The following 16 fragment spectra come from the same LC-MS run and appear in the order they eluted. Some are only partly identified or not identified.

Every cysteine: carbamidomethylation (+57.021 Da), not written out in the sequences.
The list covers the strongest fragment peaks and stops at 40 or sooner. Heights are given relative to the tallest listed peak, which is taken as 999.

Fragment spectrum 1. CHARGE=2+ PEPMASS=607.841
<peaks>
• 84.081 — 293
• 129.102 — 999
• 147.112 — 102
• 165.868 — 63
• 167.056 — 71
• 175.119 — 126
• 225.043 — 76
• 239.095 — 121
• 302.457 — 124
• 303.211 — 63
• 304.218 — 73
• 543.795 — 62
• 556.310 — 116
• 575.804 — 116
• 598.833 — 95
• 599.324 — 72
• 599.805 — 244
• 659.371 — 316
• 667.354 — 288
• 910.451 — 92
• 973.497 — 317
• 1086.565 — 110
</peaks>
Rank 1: KIAQDPEASKK
Estimated probability: 90%
Calculated monoisotopic mass: 1213.6667 Da
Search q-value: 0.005
Protein match: Immunoglobulin-binding protein 1 (100123895, A0A7M7G8Z2)
Organism: Nasonia vitripennis
Precursor neutral mass: 1213.667 Da
Residues the ladder does not order: A3-D5, P6-K10
Identified fragments:
84.08 → imm. K-NH3
129.10 → y1-H2O
147.11 → y1
543.80 → y10++
556.31 → b5
598.83 → p-H2O++
599.32 → p-NH3++
659.37 → y6
973.50 → y9
1086.57 → y10

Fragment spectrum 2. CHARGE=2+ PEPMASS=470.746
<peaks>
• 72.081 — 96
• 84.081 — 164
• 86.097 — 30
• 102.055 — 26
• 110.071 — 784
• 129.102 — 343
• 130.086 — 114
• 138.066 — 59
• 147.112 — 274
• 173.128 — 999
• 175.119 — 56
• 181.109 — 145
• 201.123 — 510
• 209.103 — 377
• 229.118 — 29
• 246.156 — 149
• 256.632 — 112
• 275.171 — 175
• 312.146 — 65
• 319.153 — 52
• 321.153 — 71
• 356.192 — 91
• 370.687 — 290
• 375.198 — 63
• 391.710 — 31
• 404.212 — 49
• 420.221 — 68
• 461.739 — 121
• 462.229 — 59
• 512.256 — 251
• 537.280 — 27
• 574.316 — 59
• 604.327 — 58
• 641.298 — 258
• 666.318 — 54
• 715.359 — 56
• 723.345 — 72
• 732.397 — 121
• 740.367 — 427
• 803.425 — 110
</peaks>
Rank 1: HAQSLEGAK
Estimated probability: 99%
Calculated monoisotopic mass: 939.4774 Da
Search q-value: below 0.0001
Protein match: Dihydrolipoyllysine-residue succinyltransferase component of 2-oxoglutarate dehydrogenase complex, mitochondrial (100120735, A0A7M7G6E5)
Organism: Nasonia vitripennis
Precursor neutral mass: 939.477 Da
Residues the ladder does not order: S4-L5
Identified fragments:
84.08 → imm. K-NH3
86.10 → imm. L/I
102.06 → imm. E
110.07 → imm. H
129.10 → y1-H2O
130.09 → y1-NH3
147.11 → y1
181.11 → a2
201.12 → y2-NH3
209.10 → b2
275.17 → y3
319.15 → b3-H2O
404.21 → y4
461.74 → p-H2O++
462.23 → p-NH3++
537.28 → b5
604.33 → y6
666.32 → b6
715.36 → y7-NH3
723.35 → b7
732.40 → y7
803.43 → y8

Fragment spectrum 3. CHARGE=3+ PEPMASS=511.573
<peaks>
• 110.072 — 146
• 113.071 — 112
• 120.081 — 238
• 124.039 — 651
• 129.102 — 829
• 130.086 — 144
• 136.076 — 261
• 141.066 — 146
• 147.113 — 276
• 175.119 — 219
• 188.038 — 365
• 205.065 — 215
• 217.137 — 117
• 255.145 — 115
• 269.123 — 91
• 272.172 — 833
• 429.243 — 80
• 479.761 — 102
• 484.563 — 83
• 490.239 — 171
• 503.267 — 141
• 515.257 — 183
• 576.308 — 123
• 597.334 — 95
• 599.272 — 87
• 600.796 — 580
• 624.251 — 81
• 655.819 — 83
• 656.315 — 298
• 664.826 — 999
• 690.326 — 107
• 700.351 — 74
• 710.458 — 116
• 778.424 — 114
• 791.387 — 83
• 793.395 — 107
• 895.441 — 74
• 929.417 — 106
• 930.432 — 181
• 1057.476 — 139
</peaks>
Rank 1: GM(ox)QGGRPGGGFGGEPR
Estimated probability: 90%
Calculated monoisotopic mass: 1531.6950 Da
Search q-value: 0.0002
Protein match: Eukaryotic translation initiation factor 4H (100114300, A0A7M7HDG2)
Organism: Nasonia vitripennis
Precursor neutral mass: 1531.697 Da
Residues the ladder does not order: G1-M2, G4-F11, G12-E14
Identified fragments:
120.08 → imm. F
141.07 → b2-CH4SO
175.12 → y1
205.07 → b2
255.15 → y2-NH3
269.12 → b3-CH4SO
272.17 → y2
490.24 → p-CH4SO+++
515.26 → y5
600.80 → y13++
655.82 → y14-H2O++
656.32 → y14-NH3++
664.83 → y14++

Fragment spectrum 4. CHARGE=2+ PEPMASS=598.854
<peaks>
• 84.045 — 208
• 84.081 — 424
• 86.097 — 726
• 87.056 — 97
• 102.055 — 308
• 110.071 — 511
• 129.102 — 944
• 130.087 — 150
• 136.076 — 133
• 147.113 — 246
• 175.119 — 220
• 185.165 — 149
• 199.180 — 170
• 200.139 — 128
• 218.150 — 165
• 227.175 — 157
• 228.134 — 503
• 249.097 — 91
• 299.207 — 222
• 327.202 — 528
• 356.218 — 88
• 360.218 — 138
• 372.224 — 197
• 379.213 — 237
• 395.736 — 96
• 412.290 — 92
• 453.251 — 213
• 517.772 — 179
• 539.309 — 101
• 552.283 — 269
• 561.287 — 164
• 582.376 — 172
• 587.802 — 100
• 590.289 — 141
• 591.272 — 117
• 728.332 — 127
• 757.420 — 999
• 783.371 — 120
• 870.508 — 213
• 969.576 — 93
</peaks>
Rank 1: GGIVIPEKAQGK
Estimated probability: 90%
Calculated monoisotopic mass: 1195.6925 Da
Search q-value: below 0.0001
Protein match: 10 kDa heat shock protein, mitochondrial (100114790, A0A7M7G263)
Organism: Nasonia vitripennis
Precursor neutral mass: 1195.693 Da
Residues the ladder does not order: G1-I3, P6-G11
Identified fragments:
84.05 → imm. E-H2O
84.08 → imm. K-NH3
86.10 → imm. L/I
87.06 → a2
102.06 → imm. E
129.10 → y1-H2O
130.09 → y1-NH3
147.11 → y1
200.14 → a3
228.13 → b3
299.21 → a4
327.20 → b4
379.21 → y7++
757.42 → y7
870.51 → y8
969.58 → y9

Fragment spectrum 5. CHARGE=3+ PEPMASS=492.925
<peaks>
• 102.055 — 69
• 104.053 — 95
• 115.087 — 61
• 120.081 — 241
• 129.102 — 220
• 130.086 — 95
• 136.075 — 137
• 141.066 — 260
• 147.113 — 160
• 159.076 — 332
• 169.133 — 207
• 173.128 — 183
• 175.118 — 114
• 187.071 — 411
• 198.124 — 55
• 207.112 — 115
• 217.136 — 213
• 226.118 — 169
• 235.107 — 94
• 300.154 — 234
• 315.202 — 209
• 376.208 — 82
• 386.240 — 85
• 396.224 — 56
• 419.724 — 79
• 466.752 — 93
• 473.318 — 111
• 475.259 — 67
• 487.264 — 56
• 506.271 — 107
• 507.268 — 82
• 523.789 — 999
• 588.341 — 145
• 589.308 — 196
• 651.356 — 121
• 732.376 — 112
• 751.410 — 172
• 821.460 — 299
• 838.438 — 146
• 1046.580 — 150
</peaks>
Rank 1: GEIMPQGLHQAPAK
Estimated probability: 99%
Calculated monoisotopic mass: 1475.7555 Da
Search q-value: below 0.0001
Protein match: 60S ribosomal protein L13 (100116342, K7IV97)
Organism: Nasonia vitripennis
Precursor neutral mass: 1475.753 Da
Residues the ladder does not order: G1-E2, G7-L8, H9-Q10, P12-A13
Identified fragments:
102.06 → imm. E
104.05 → imm. M
129.10 → y1-H2O
130.09 → y1-NH3
147.11 → y1
159.08 → a2
187.07 → b2
198.12 → int. PQ-CO
226.12 → int. PQ
300.15 → b3
315.20 → y3
386.24 → y4
396.22 → int. PQGL
466.75 → y9-NH3++
475.26 → y9++
523.79 → y10++
589.31 → y11++
651.36 → y6
821.46 → y8
1046.58 → y10

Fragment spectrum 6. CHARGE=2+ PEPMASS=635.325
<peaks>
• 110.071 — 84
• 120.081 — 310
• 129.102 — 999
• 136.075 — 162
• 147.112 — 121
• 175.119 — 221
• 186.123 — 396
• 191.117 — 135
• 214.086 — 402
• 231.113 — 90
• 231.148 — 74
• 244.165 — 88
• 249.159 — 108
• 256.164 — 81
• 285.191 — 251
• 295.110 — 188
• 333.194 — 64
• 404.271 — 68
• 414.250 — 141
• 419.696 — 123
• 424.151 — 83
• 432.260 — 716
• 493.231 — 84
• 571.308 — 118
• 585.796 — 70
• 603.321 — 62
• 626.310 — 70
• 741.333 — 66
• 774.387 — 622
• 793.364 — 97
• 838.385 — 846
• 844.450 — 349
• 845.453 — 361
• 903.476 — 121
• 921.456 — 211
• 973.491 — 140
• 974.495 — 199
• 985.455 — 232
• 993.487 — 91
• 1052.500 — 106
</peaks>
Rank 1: VGKFPFM(ox)ANSR
Estimated probability: 99%
Calculated monoisotopic mass: 1268.6336 Da
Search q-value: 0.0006
Protein match: Dihydrolipoyl dehydrogenase (A0A7M7G3F1)
Organism: Nasonia vitripennis
Precursor neutral mass: 1268.635 Da
Residues the ladder does not order: V1-K3, F6-S10
Identified fragments:
120.08 → imm. F
129.10 → a2
175.12 → y1
186.12 → int. GK
285.19 → b3
295.11 → int. FM(ox)
333.19 → int. GKF
414.25 → b4-H2O
419.70 → y7++
432.26 → b4
493.23 → y8++
603.32 → p-CH4SO++
741.33 → y6
774.39 → y7-CH4SO
838.39 → y7
921.46 → y8-CH4SO
985.46 → y8

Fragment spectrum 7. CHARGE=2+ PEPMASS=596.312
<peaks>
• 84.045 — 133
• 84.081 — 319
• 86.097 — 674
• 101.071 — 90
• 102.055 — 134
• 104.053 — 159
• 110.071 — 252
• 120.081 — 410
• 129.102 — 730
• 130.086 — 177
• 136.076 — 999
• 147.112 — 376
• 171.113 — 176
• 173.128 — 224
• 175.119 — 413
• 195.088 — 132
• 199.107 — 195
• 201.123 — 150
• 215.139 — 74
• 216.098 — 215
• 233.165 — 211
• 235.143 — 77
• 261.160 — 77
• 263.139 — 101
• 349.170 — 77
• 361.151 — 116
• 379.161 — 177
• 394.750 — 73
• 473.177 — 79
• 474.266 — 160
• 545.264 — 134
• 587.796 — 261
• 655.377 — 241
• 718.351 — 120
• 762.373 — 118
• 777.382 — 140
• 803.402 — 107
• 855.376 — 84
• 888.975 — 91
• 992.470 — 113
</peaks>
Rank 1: RGEFLDEVAR
Estimated probability: 60%
Close rivals: something unlisted [40%]
Precursor neutral mass: 1190.609 Da
Identified fragments:
84.05 → imm. E-H2O
86.10 → imm. L/I
102.06 → imm. E
120.08 → imm. F
175.12 → y1
474.27 → y4
587.80 → p-NH3++
718.35 → b6

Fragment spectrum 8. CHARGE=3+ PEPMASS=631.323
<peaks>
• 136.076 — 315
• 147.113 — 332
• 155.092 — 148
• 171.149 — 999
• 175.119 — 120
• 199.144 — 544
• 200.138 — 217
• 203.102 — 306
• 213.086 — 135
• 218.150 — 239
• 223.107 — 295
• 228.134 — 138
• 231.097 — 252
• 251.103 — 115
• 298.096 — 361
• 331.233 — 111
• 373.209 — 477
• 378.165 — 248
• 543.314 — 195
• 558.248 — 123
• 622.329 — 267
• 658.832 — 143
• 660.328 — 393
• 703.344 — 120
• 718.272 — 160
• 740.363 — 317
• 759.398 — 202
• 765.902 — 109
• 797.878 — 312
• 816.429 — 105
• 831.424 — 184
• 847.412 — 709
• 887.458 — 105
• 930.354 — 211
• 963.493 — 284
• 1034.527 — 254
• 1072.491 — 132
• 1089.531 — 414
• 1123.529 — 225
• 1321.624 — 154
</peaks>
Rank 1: VVVDYVQPARDNYPEK
Estimated probability: 90%
Calculated monoisotopic mass: 1890.9476 Da
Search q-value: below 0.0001
Precursor neutral mass: 1890.947 Da
Residues the ladder does not order: V6-Q7, P8-Y13, P14-E15
Identified fragments:
136.08 → imm. Y
147.11 → y1
171.15 → a2
199.14 → b2
200.14 → int. VQ-CO
228.13 → int. VQ
373.21 → y3
378.17 → int. VDY
658.83 → y11++
740.36 → y12++
797.88 → y13++
847.41 → y14++
1089.53 → y9
Likely co-fragmented peptide: HCFICPDIAK [z=2] - y2 218.15, b2 298.10, y3 331.23, y5 543.31, b4 558.25, y6 703.34, y7 816.43, b7 930.35, y8 963.49, y9 1123.53

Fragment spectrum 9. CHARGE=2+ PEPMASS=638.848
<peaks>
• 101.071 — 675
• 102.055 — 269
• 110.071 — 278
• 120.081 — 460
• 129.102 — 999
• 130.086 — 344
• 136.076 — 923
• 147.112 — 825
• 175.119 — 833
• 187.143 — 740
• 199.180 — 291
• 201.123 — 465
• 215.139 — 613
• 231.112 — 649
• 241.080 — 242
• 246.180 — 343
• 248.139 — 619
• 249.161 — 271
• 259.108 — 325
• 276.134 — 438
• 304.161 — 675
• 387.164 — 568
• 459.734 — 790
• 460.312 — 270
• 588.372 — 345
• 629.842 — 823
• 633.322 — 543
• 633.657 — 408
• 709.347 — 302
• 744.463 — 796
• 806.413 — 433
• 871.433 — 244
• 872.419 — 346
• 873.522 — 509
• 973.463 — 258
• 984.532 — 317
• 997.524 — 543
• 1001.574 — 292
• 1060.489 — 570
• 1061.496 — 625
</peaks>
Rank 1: QFQEGVQTLVK
Estimated probability: 99%
Calculated monoisotopic mass: 1275.6823 Da
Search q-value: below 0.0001
Protein match: Apolipophorin-III (A0A7M7G3C1)
Organism: Nasonia vitripennis
Precursor neutral mass: 1275.681 Da
Residues the ladder does not order: Q1-F2, Q3-E4, G5-V6, T8-L9
Identified fragments:
101.07 → a1
102.06 → imm. E
120.08 → imm. F
129.10 → y1-H2O
130.09 → y1-NH3
147.11 → y1
246.18 → y2
248.14 → a2
259.11 → b2-NH3
276.13 → b2
387.16 → b3-NH3
460.31 → y4
588.37 → y5
629.84 → p-H2O++
744.46 → y7
984.53 → y9-NH3
1001.57 → y9

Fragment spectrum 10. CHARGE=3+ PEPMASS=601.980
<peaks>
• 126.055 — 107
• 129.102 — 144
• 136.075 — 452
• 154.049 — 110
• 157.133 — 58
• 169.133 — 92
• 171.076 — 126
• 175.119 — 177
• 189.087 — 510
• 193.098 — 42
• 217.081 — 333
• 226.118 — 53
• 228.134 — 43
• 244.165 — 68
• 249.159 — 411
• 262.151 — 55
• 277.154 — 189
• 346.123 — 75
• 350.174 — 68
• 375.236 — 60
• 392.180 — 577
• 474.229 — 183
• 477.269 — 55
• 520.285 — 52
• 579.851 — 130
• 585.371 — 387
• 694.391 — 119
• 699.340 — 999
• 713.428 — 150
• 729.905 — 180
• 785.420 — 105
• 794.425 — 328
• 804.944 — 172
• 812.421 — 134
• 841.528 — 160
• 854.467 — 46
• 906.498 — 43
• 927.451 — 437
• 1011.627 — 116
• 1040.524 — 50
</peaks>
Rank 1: SEEANDFGIKQPIISR
Estimated probability: 99%
Calculated monoisotopic mass: 1802.9163 Da
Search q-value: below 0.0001
Precursor neutral mass: 1802.918 Da
Residues the ladder does not order: S1-E2, N5-D6, G8-I9, P12-I13
Identified fragments:
175.12 → y1
189.09 → a2
217.08 → b2
262.15 → y2
346.12 → b3
375.24 → y3
579.85 → y10++
585.37 → y5
694.39 → y12++
713.43 → y6
729.91 → y13++
785.42 → y14-H2O++
794.43 → y14++
841.53 → y7
1011.63 → y9
Likely co-fragmented peptide: YLDLPQPSDR [z=2] - b2 277.15, b3 392.18, y4 474.23, y6 699.34, y7 812.42, y8 927.45

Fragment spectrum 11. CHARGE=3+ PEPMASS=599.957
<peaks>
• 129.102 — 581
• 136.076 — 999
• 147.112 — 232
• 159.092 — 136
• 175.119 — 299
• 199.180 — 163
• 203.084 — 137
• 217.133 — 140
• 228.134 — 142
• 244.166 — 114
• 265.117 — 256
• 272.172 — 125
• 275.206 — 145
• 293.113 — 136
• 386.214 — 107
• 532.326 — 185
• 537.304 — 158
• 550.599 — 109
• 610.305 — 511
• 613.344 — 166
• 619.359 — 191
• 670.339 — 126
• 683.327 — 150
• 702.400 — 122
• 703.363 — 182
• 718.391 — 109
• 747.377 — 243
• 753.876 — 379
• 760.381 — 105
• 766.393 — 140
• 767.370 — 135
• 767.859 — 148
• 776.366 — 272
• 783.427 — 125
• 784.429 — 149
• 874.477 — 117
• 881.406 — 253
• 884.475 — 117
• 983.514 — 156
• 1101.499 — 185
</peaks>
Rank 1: M(ox)MASHGALGEFLFDKK
Estimated probability: 45%
Close rivals: MM(ox)ASHGALGEFLFDKK [40%]
Protein match: Ferritin (100116376, A0A7M6UVZ8)
Organism: Nasonia vitripennis
Precursor neutral mass: 1796.849 Da
Identified fragments (top candidate):
129.10 → y1-H2O
147.11 → y1
275.21 → y2
537.30 → y4
983.51 → y8
Likely co-fragmented peptide: FPWGDGNHTLFHNPR [z=3] - y1 175.12, y2 272.17, y3 386.21, y5 670.34, y6 783.43, y7 884.48

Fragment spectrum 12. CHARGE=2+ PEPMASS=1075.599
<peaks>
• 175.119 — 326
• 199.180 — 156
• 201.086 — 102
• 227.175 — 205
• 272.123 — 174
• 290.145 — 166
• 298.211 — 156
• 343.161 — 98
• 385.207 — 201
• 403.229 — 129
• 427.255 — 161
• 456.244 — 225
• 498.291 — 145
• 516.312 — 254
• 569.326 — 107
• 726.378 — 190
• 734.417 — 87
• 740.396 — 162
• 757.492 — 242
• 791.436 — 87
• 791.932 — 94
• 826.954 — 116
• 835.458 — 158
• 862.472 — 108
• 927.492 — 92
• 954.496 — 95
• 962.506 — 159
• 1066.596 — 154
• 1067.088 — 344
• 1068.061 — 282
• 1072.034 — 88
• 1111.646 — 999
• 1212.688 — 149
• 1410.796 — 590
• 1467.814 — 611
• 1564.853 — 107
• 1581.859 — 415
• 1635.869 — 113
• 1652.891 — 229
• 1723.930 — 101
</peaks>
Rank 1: IIAEAANGPTTPAADKILIDR
Estimated probability: 99%
Calculated monoisotopic mass: 2149.1743 Da
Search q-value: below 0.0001
Protein match: glutamate dehydrogenase [NAD(P)(+)] (100123602, A0A7M7GH58)
Organism: Nasonia vitripennis
Precursor neutral mass: 2149.183 Da
Residues the ladder does not order: P9-T10, P12-D15, K16-I17
Identified fragments:
175.12 → y1
199.18 → a2
201.09 → int. AE
227.18 → b2
272.12 → int. AEA
290.15 → y2
298.21 → b3
343.16 → int. AEAA
385.21 → int. IAEA
403.23 → y3
427.26 → b4
498.29 → b5
516.31 → y4
569.33 → b6
734.42 → y14++
740.40 → b8
757.49 → y6
791.44 → y15++
791.93 → y15++ 13C
826.95 → y16++
862.47 → y17++
962.51 → y19++
1066.60 → p-H2O++
1067.09 → p-NH3++
1111.65 → y10
1212.69 → y11
1410.80 → y13
1467.81 → y14
1581.86 → y15
1635.87 → y16-NH3
1652.89 → y16
1723.93 → y17

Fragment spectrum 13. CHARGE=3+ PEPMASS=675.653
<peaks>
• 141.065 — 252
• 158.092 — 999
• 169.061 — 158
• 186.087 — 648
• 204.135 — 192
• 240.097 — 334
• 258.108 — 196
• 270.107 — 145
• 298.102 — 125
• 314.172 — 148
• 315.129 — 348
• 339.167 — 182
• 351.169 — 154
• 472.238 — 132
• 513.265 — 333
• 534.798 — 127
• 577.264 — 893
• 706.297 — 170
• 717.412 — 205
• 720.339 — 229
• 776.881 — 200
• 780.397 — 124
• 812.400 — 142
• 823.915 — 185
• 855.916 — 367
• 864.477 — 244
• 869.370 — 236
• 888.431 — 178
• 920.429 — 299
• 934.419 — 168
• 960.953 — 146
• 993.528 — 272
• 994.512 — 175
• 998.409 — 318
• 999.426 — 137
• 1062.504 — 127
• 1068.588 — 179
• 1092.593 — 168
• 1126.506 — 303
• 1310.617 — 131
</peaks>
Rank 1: NAESAIEALKEYEPEM(ox)GK
Estimated probability: 99%
Calculated monoisotopic mass: 2023.9408 Da
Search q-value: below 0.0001
Protein match: Calcium-transporting ATPase (100113791, A0A7M7T782)
Organism: Nasonia vitripennis
Precursor neutral mass: 2023.937 Da
Residues the ladder does not order: N1-A2, A8-L9, Y12-E13, P14-E15, G17-K18
Identified fragments:
158.09 → a2
169.06 → b2-NH3
186.09 → b2
204.14 → y2
298.10 → b3-NH3
314.17 → int. AIE
315.13 → b3
351.17 → y3
513.27 → y5-CH4SO
577.26 → y5
720.34 → y12++
776.88 → y13++
780.40 → y14-CH4SO++
812.40 → y14++
823.92 → y15-CH4SO++
855.92 → y15++
869.37 → y7
888.43 → y16-CH4SO++
920.43 → y16++
934.42 → y8-CH4SO
998.41 → y8
1062.50 → y9-CH4SO
1126.51 → y9
1310.62 → y11

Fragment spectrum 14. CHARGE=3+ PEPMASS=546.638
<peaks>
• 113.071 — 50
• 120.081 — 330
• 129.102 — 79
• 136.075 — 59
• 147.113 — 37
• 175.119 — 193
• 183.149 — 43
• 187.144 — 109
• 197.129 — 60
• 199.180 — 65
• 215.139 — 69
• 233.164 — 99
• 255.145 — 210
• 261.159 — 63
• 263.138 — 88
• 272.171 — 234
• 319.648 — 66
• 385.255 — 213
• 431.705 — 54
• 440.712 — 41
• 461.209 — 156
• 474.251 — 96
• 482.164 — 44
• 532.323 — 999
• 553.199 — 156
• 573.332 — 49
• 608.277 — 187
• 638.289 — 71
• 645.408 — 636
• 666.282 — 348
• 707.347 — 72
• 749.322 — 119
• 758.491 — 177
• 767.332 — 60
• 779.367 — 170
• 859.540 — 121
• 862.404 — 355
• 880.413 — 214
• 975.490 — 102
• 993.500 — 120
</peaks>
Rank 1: GGDHDAILTLLFIPR
Estimated probability: 99%
Calculated monoisotopic mass: 1636.8937 Da
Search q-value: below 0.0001
Precursor neutral mass: 1636.892 Da
Residues the ladder does not order: G1-D5
Identified fragments:
120.08 → imm. F
175.12 → y1
187.14 → int. LT-CO
197.13 → int. LT-H2O
215.14 → int. LT
233.16 → int. LF-CO
255.15 → y2-NH3
261.16 → int. LF
272.17 → y2
385.26 → y3
431.71 → b9-H2O++
440.71 → b9++
482.16 → b5
532.32 → y4
553.20 → b6
638.29 → a7
645.41 → y5
666.28 → b7
758.49 → y6
779.37 → b8
859.54 → y7
862.40 → b9-H2O
880.41 → b9
975.49 → b10-H2O
993.50 → b10

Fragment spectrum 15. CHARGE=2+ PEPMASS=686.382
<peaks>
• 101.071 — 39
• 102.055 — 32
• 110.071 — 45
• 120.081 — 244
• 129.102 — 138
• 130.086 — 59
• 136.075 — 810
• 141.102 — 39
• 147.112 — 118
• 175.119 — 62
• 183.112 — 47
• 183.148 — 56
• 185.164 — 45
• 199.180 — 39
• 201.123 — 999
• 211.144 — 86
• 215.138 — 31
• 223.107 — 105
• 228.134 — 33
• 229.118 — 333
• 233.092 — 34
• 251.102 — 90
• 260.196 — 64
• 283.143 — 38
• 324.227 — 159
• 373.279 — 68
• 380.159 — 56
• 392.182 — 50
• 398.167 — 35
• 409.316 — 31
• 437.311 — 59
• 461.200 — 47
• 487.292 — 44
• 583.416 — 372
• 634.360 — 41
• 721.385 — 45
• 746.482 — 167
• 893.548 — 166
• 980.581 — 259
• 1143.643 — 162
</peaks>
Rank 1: DIYSFYPLLIK
Estimated probability: 99%
Calculated monoisotopic mass: 1370.7486 Da
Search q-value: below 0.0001
Protein match: Ryanodine receptor (A0A7M7T6K6)
Organism: Nasonia vitripennis
Precursor neutral mass: 1370.749 Da
Residues the ladder does not order: D1-I2, P7-L8
Identified fragments:
120.08 → imm. F
129.10 → y1-H2O
130.09 → y1-NH3
136.08 → imm. Y
147.11 → y1
183.15 → int. PL-CO
201.12 → a2
211.14 → int. PL
223.11 → int. YS-CO
229.12 → b2
233.09 → int. YS-H2O
251.10 → int. YS
260.20 → y2
324.23 → int. PLL
373.28 → y3
380.16 → int. YSF-H2O
392.18 → b3
398.17 → int. YSF
437.31 → int. PLLI
461.20 → b4-H2O
487.29 → int. YPLL
583.42 → y5
746.48 → y6
893.55 → y7
980.58 → y8
1143.64 → y9

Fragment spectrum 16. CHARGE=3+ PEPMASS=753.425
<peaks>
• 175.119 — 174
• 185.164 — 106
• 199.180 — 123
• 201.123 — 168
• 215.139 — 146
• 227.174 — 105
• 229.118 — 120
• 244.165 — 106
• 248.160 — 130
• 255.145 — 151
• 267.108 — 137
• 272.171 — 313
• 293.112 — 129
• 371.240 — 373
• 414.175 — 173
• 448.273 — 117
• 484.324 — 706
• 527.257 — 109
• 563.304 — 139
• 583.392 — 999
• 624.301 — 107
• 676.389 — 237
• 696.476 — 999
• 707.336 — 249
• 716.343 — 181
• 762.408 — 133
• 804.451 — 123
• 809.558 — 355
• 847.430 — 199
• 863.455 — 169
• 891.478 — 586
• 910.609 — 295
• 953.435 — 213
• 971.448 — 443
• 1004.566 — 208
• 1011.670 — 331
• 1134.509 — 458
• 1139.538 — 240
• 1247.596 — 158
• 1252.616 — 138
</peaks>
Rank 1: EHFILDSEYLTTLLVIVPR
Estimated probability: 90%
Calculated monoisotopic mass: 2257.2358 Da
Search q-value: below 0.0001
Precursor neutral mass: 2257.253 Da
Residues the ladder does not order: E1-H2, L5-E8
Identified fragments:
175.12 → y1
199.18 → int. IL-CO
201.12 → int. LD-CO
215.14 → int. LT
227.17 → int. IL
229.12 → int. LD
255.15 → y2-NH3
267.11 → b2
272.17 → y2
293.11 → int. EY
371.24 → y3
414.18 → b3
484.32 → y4
527.26 → b4
583.39 → y5
624.30 → b10++
696.48 → y6
716.34 → b12-H2O++
809.56 → y7
910.61 → y8
953.44 → b8-H2O
971.45 → b8
1134.51 → b9
1247.60 → b10
Likely co-fragmented peptide: SKFQQEVYELLSQLDSITK [z=3] - y2 248.16, y4 448.27, y5 563.30, y6 676.39, b7 847.43, y8 891.48, y9 1004.57, b9 1139.54, b10 1252.62

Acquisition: In terms of species, the sample is from Nasonia vitripennis. Proteins were cut into peptides with trypsin. Recorded on Q Exactive HF.